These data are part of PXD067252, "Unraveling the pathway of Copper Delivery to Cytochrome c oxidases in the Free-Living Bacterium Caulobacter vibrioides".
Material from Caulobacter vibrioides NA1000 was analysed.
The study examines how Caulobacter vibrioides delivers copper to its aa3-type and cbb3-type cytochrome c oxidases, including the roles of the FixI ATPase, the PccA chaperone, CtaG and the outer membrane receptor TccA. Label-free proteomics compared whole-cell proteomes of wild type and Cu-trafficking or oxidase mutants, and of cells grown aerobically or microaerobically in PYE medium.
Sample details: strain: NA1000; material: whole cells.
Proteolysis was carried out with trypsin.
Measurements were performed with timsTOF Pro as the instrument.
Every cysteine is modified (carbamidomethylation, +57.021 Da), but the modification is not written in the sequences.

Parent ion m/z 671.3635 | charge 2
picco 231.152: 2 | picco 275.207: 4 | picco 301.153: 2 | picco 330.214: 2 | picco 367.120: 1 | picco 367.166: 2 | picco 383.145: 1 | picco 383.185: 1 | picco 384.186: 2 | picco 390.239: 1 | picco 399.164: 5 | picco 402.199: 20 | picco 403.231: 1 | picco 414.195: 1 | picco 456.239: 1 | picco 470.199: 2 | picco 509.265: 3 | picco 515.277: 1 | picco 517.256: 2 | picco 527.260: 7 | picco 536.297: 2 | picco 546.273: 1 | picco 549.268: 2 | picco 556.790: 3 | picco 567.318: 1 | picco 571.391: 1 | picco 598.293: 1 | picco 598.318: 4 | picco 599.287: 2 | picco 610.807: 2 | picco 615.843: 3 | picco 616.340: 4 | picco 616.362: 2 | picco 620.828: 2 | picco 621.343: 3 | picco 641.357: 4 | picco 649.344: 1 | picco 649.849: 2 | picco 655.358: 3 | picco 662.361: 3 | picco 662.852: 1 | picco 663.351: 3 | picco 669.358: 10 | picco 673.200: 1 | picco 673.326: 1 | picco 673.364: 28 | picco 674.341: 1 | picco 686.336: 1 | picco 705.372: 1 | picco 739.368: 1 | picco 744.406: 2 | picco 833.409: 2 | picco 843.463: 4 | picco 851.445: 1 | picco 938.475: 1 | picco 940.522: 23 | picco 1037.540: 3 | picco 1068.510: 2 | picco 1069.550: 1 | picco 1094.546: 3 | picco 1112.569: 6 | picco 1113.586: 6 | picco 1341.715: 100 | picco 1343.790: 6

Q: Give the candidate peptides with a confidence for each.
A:
- TKGDPVAPWDKK: 99%

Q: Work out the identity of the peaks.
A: 275.207 -> y2, 384.186 -> b4-18, 390.239 -> y3, 399.164 -> int(PWD), 402.199 -> b4, 470.199 -> int(APWD), 527.260 -> int(PWDK), 556.790 -> y10^2+, 598.318 -> b6, 620.828 -> y11^2+, 641.357 -> a7, 655.358 -> y5-18, 662.361 -> p-18^2+, 662.852 -> p-17^2+, 669.358 -> b7, 673.364 -> y5, 744.406 -> y6, 843.463 -> y7, 940.522 -> y8, 1037.540 -> y9-18, 1094.546 -> y10-18, 1112.569 -> y10, 1341.715 -> p

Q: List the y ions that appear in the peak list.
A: y2, y3, y5, y6, y7, y8, y10 and y11.

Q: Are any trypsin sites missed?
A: Number missed: 2, directly after K2 and K11.